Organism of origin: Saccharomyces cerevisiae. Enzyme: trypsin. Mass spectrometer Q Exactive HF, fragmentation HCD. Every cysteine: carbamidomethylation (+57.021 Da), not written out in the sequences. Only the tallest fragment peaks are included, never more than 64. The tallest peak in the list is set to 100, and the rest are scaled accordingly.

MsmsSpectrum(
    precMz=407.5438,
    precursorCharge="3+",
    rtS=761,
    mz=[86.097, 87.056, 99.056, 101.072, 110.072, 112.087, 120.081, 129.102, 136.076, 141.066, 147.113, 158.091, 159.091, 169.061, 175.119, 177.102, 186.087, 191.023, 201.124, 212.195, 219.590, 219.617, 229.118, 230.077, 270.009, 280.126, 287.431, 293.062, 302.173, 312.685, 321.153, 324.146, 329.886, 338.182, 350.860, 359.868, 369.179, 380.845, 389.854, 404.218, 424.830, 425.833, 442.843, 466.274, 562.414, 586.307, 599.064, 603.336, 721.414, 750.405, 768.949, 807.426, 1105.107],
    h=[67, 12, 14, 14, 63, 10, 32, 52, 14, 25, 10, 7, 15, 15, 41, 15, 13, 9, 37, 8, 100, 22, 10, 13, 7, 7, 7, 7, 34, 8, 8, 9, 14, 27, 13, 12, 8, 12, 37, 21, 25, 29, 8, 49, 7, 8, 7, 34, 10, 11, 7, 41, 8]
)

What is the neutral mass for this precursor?
In daltons, 1219.610, from (m/z − 1.00728) × 3.

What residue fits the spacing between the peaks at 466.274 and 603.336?
The residue mass of histidine (H) is 137.059, which matches the gap of 137.062.

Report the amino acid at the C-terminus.
The residue is arginine (R).

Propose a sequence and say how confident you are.
1. ANDIGFHKYR (0.99)

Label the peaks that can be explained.
| m/z | ion |
|---|---|
| 86.097 | immonium L/I |
| 87.056 | immonium N |
| 110.072 | immonium H |
| 112.087 | immonium R-NH3 |
| 120.081 | immonium F |
| 136.076 | immonium Y |
| 158.091 | a2 |
| 169.061 | b2-NH3 |
| 175.119 | y1 |
| 186.087 | b2 |
| 201.124 | internal DI-CO |
| 229.118 | internal DI |
| 230.077 | internal ND |
| 302.173 | y4++ |
| 321.153 | y2-NH3 |
| 338.182 | y2 |
| 404.218 | y6++ |
| 466.274 | y3 |
| 586.307 | y4-NH3 |
| 603.336 | y4 |
| 750.405 | y5 |
| 807.426 | y6 |

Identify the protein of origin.
Small ribosomal subunit protein uS14B (RPS29B, P41058), residues 47 to 56.